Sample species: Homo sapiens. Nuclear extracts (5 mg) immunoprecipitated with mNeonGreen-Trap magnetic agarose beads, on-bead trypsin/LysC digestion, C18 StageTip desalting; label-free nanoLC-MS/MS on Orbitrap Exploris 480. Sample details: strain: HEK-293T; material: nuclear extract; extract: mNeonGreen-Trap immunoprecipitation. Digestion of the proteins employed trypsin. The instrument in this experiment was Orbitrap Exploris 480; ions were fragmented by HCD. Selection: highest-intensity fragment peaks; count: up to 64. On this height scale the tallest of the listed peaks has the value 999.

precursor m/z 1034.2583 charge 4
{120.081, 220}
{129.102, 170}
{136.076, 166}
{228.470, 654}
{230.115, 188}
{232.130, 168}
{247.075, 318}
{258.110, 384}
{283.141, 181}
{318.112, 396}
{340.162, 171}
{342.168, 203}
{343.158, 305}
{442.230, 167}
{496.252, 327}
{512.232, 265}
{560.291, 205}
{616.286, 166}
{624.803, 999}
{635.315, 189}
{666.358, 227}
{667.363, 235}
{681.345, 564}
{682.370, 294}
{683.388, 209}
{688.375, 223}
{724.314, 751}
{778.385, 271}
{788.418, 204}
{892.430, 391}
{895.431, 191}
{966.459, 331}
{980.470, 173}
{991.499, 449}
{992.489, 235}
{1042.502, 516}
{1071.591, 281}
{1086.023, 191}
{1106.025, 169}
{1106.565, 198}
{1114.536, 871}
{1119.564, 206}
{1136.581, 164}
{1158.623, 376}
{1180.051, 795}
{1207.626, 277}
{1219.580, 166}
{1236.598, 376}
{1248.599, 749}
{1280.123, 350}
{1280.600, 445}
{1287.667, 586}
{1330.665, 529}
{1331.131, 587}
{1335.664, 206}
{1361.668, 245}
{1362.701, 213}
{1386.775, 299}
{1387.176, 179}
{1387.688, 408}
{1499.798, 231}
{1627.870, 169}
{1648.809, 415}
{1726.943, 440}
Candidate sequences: {"GPQGPGGGGINVQEILTSIMGSPNSHPSEELLKQPDYSDK": "90%"}
PTMs: none | Elemental formula: C177H281N49O63S | Calculated monoisotopic mass: 4133.0012 Da | Precursor mass error: +0.7 ppm | Matched intensity: 37% | Protein: Serine/threonine-protein phosphatase 1 regulatory subunit 10 (PPP1R10, Q96QC0) | Organism: Homo sapiens | Measured neutral mass: 4133.004 Da | Order taken from the database: G1-Q3, P5-I10, L16-S18, P23-H26, P27-L32, K33-Q34, P35-D36, Y37-K40
Assignments:
{120.081, 220} "?"
{129.102, 170} "y1-H2O"
{136.076, 166} "imm(Y)"
{228.470, 654} "?"
{230.115, 188} "?"
{232.130, 168} "?"
{247.075, 318} "?"
{258.110, 384} "?"
{283.141, 181} "b3"
{318.112, 396} "?"
{340.162, 171} "b4"
{342.168, 203} "?"
{343.158, 305} "?"
{442.230, 167} "?"
{496.252, 327} "?"
{512.232, 265} "y4"
{560.291, 205} "?"
{616.286, 166} "?"
{624.803, 999} "?"
{635.315, 189} "?"
{666.358, 227} "?"
{667.363, 235} "?"
{681.345, 564} "?"
{682.370, 294} "?"
{683.388, 209} "?"
{688.375, 223} "?"
{724.314, 751} "y6"
{778.385, 271} "b10"
{788.418, 204} "?"
{892.430, 391} "b11"
{895.431, 191} "?"
{966.459, 331} "?"
{980.470, 173} "y8"
{991.499, 449} "b12"
{992.489, 235} "?"
{1042.502, 516} "y18²⁺"
{1071.591, 281} "?"
{1086.023, 191} "y19²⁺"
{1106.025, 169} "y20-NH3²⁺"
{1106.565, 198} "?"
{1114.536, 871} "y20²⁺"
{1119.564, 206} "b13"
{1136.581, 164} "?"
{1158.623, 376} "?"
{1180.051, 795} "y21²⁺"
{1207.626, 277} "?"
{1219.580, 166} "?"
{1236.598, 376} "y22²⁺"
{1248.599, 749} "b14"
{1280.123, 350} "?"
{1280.600, 445} "?"
{1287.667, 586} "?"
{1330.665, 529} "?"
{1331.131, 587} "?"
{1335.664, 206} "?"
{1361.668, 245} "?"
{1362.701, 213} "?"
{1386.775, 299} "?"
{1387.176, 179} "y25²⁺"
{1387.688, 408} "y25²⁺ 13C"
{1499.798, 231} "?"
{1627.870, 169} "?"
{1648.809, 415} "y14"
{1726.943, 440} "?"